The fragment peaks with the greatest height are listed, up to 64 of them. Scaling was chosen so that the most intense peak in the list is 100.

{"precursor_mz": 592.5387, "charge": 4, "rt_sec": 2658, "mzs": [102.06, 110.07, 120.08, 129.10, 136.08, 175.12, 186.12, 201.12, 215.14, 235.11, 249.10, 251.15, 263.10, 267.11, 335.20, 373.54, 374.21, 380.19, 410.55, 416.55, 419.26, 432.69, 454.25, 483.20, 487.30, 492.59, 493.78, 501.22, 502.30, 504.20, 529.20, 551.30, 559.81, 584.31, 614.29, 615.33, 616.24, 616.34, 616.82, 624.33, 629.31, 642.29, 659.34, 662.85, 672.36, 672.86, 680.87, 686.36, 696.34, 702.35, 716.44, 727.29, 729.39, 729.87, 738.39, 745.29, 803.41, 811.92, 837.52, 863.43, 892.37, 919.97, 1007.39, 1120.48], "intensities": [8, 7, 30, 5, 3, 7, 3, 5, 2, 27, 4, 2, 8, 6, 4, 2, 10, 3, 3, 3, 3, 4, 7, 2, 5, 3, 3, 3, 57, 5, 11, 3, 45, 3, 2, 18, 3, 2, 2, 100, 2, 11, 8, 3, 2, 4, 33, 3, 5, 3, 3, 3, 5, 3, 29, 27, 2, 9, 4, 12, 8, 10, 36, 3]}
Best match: DFEHLCFDIEDMRKTLAQR
Est. probability: 99%
Chemical formula: C102H159N29O32S2
Share of listed intensity explained: 91%
Bonds covered: 14 of 18
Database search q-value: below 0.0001
Order not fixed by the main ion series: D1-F2, M12-R13, K14-T15, A17-Q18
What each peak is:
175.12	y1 +R
374.21	y3 +AQ
487.30	y4 +L
716.44	y6 +KT
502.30	y8++ +MR
335.20	y8+++
559.81	y9++ +D
373.54	y9+++
624.33	y10++ +E
416.55	y10+++
680.87	y11++ +I
454.25	y11+++
738.39	y12++ +D
492.59	y12+++
811.92	y13++ +F
863.43	y14++ +C
919.97	y15++ +L
659.34	y16+++ +H
702.35	y17+++ +E
263.10	b2 +DF
529.20	b4 +EH
642.29	b5 +L
745.29	b6 +C
892.37	b7 +F
1007.39	b8 +D
504.20	b8++
1120.48	b9 +I
493.78	y8-NH3++
551.30	y9-NH3++
615.33	y10-H2O++
672.36	y11-NH3++
729.39	y12-H2O++
729.87	y12-NH3++
803.41	y13-NH3++
727.29	b6-H2O
235.11	a2
614.29	a5
215.14	internal TL
249.10	internal EH-H2O
251.15	internal HL
267.11	internal EH
380.19	internal EHL
483.20	internal EHLC
102.06	immonium E
110.07	immonium H
120.08	immonium F
672.86	y11-NH3++ isotope

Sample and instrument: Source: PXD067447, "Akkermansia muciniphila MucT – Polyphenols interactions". Sample organism: Akkermansia muciniphila ATCC BAA-835. Sample details: strain: MucT (ATCC BAA-835); material: cells; medium: basal medium; treatment: vehicle control; time: 12 h. Proteins were proteolysed with trypsin. Setup: Orbitrap Exploris 480, HCD.